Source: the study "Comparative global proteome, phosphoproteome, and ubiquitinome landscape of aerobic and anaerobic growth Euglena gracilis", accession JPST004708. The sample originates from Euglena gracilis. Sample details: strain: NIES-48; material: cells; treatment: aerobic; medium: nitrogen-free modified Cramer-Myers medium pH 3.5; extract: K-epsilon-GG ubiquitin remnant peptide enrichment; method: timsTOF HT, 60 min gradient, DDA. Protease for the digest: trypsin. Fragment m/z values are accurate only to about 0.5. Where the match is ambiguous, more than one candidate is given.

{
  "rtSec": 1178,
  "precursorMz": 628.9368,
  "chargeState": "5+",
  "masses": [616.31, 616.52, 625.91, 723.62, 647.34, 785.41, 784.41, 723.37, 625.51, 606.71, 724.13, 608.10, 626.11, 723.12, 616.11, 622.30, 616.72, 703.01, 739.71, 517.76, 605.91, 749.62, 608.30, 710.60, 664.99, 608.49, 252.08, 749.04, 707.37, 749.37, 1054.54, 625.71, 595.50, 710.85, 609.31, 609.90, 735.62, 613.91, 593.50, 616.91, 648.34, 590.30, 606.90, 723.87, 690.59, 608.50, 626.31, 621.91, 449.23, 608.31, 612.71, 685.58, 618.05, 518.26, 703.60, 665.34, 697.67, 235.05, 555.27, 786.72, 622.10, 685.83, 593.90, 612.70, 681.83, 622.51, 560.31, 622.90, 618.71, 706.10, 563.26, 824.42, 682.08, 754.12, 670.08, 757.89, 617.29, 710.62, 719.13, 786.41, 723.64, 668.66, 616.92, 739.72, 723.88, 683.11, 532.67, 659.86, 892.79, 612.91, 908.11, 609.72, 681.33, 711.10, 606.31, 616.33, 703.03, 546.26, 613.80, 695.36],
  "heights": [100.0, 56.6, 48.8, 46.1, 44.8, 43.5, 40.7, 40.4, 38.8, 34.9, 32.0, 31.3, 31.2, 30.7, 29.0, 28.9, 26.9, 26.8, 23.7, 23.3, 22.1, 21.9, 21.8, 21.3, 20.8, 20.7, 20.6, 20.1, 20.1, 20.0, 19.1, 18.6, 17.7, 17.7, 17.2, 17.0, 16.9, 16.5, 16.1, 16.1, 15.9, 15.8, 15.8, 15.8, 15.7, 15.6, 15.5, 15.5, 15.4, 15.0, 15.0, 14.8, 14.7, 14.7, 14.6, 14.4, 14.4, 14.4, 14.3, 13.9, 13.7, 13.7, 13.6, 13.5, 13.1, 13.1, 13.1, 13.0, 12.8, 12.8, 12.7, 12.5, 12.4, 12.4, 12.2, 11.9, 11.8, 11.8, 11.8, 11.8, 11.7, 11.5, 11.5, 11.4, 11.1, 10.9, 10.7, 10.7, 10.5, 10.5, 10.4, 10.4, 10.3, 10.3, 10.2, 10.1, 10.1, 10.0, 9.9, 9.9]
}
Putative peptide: NHGIHFRVLAKTLRM[Oxidation]SGGDHLHSGTVVGK
P(correct): 0.90
Mods: oxidation on M15
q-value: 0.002
Measured neutral mass: 3139.648 Da
Order not shown by the fragments: N1-H2, G3-R14, M15-L21, G24-K29
Marked peaks:
y_6	560.31
y_7	647.34
y_8	784.41
y_15 2+	749.62
b_2	252.08
precursor-H2O 5+	625.51
y_7 isotope	648.34